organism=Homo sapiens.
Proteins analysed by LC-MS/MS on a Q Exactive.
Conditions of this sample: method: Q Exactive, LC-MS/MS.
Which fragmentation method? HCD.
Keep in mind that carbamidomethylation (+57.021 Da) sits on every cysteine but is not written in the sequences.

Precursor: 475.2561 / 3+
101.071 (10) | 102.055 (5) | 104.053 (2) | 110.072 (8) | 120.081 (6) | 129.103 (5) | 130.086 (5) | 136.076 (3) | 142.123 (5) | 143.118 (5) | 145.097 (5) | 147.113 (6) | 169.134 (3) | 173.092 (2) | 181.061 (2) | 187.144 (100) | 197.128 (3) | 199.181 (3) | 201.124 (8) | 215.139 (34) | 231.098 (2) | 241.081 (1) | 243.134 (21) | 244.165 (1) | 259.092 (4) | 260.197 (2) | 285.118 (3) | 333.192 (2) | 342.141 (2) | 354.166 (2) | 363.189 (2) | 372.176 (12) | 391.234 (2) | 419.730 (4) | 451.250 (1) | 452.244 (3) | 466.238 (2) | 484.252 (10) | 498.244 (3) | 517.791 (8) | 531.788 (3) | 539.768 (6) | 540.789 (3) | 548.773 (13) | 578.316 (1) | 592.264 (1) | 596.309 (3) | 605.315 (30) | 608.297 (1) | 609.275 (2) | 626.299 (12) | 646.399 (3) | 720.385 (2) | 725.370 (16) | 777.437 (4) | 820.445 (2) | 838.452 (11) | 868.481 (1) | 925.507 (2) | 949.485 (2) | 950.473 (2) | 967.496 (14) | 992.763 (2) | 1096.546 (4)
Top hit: TILEELVQRGHE
ID confidence: very high, 99%
Calculated monoisotopic mass: 1422.7467 Da | Precursor error: -0.2 ppm | Explained intensity: 77% | Precursor neutral mass: 1422.746 Da
Explained peaks:
101.071 (10) imm. Q | 102.055 (5) imm. E | 104.053 (2) none | 110.072 (8) imm. H | 120.081 (6) none | 129.103 (5) none | 130.086 (5) none | 136.076 (3) none | 142.123 (5) none | 143.118 (5) none | 145.097 (5) none | 147.113 (6) none | 169.134 (3) none | 173.092 (2) none | 181.061 (2) none | 187.144 (100) a2 | 197.128 (3) b2-18 | 199.181 (3) none | 201.124 (8) none | 215.139 (34) b2 | 231.098 (2) internal-EE-28 | 241.081 (1) internal-EE-18 | 243.134 (21) internal-LE | 244.165 (1) none | 259.092 (4) internal-EE | 260.197 (2) none | 285.118 (3) y2 | 333.192 (2) none | 342.141 (2) y3 | 354.166 (2) internal-LEE-18 | 363.189 (2) y6^2+ | 372.176 (12) internal-LEE | 391.234 (2) none | 419.730 (4) y7^2+ | 451.250 (1) none | 452.244 (3) none | 466.238 (2) none | 484.252 (10) y8^2+ | 498.244 (3) y4 | 517.791 (8) none | 531.788 (3) none | 539.768 (6) y9-18^2+ | 540.789 (3) none | 548.773 (13) y9^2+ | 578.316 (1) none | 592.264 (1) none | 596.309 (3) y10-18^2+ | 605.315 (30) y10^2+ | 608.297 (1) y5-18 | 609.275 (2) y5-17 | 626.299 (12) y5 | 646.399 (3) none | 720.385 (2) none | 725.370 (16) y6 | 777.437 (4) none | 820.445 (2) y7-18 | 838.452 (11) y7 | 868.481 (1) none | 925.507 (2) none | 949.485 (2) y8-18 | 950.473 (2) y8-17 | 967.496 (14) y8 | 992.763 (2) none | 1096.546 (4) y9